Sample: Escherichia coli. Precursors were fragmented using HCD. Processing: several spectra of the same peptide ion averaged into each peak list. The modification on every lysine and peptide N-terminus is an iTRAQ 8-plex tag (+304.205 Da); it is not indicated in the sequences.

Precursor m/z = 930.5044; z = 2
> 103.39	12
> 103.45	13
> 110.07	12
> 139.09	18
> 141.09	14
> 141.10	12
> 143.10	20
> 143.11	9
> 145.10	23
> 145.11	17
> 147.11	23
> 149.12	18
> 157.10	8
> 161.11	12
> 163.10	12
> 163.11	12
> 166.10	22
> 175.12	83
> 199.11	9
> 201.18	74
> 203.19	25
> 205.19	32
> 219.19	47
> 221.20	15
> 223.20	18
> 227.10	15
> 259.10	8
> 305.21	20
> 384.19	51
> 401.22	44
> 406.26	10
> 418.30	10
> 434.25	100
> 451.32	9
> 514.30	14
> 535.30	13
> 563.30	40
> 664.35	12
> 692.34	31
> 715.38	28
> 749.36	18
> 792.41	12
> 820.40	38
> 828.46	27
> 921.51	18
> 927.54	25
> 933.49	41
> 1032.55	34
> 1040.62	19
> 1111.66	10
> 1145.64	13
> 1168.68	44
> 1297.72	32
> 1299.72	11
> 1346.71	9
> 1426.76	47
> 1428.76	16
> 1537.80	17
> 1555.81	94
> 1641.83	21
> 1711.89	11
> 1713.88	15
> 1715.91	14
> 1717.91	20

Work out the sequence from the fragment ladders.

Precursor at m/z 930.5044 and 2+, hence neutral mass 1858.994 Da.

With water plus a proton (19.018) as the starting point, the y ladder from the C-terminus reads:
y1 175.12: +156.10 = R
y3 401.22: +226.10 = a gap that fits E + P (order open)
y4 514.30: +113.08 = L/I
y6 715.38: +201.08 = a gap that fits N + S (order open)
y7 828.46: +113.08 = L/I
y8 927.54: +99.08 = V
y9 1040.62: +113.08 = L/I
y10 1111.66: +71.04 = A
y11 1168.68: +57.02 = G
y12 1297.72: +129.04 = E
y13 1426.76: +129.04 = E
Final y -> MH+: 433.24 = E with the terminal +304.21

b-ion ladder, read starting at the N-terminus, from a single proton (1.007):
b1 434.25: +433.24 = E with the terminal +304.21
b2 563.30: +129.05 = E
b3 692.34: +129.04 = E
b4 749.36: +57.02 = G
b5 820.40: +71.04 = A
b6 933.49: +113.09 = L/I
b7 1032.55: +99.06 = V
b8 1145.64: +113.09 = L/I
b10 1346.71: +201.07 = a gap that fits N + S (order open)

Combined: EEEGALVL{201.07}L{226.10}R. These steps give only the mass of each gap. I and L are not distinguished.

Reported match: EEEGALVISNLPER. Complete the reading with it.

Gap 201.07 -> SN (201.075)
Gap 226.10 -> PE (226.095)
Its calculated mass is 1858.994 Da, and the precursor gives 1858.994.

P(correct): 0.99
Ions assigned: y(1) 175.12, y(3) 401.22, y(4) 514.30, y(6) 715.38, y(7) 828.46, y(8) 927.54, y(9) 1040.62, y(10) 1111.66, y(11) 1168.68, y(12) 1297.72, y(13) 1426.76, b(1) 434.25, b(2) 563.30, b(3) 692.34, b(4) 749.36, b(5) 820.40, b(6) 933.49, b(7) 1032.55, b(8) 1145.64, b(10) 1346.71, y(3)-NH3 384.19, a(1) 406.26, a(2) 535.30, a(3) 664.35, a(5) 792.41, p-H2O^2 921.51, int(PE-CO) 199.11, int(PE) 227.10, int(EE) 259.10, cleaved tag 305.21